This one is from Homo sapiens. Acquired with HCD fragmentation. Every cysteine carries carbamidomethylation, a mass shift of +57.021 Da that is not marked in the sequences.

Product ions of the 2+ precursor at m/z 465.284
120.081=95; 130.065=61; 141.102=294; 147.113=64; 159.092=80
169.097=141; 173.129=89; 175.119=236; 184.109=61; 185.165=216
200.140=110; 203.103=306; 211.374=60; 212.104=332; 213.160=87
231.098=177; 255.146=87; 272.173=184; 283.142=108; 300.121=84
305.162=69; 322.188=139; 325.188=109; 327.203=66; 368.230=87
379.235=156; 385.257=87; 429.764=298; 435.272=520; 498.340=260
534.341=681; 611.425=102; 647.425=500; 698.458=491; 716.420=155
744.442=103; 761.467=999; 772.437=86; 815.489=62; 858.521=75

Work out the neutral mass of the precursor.
By the relation M = (m/z − 1.00728) × 2, M is 928.553 Da.

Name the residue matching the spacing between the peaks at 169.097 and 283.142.
A residue mass of 114.043, that of asparagine (N), matches the observed gap of 114.045.

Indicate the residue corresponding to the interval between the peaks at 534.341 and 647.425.
Gap 113.084: leucine or isoleucine (L/I), residue mass 113.084.

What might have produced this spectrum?
* APNLVLFR | 99%

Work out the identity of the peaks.
mz,ion
175.119,y1 +R
322.188,y2 +F
435.272,y3 +L
534.341,y4 +V
647.425,y5 +L
761.467,y6 +N
858.521,y7 +P
429.764,y7++
169.097,b2 +AP
283.142,b3 +N
305.162,y2-NH3
744.442,y6-NH3
141.102,a2
255.146,a3
184.109,internal PN-CO
185.165,internal LV-CO
212.104,internal PN
213.160,internal LV
325.188,internal PNL
327.203,internal NLV
120.081,imm. F

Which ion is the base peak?
m/z 761.467 represents y6, namely the last 6 residues (NLVLFR), charge 1+.

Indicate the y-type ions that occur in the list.
y1, y2, y3, y4, y5, y6 and y7.

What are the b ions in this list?
b2 and b3.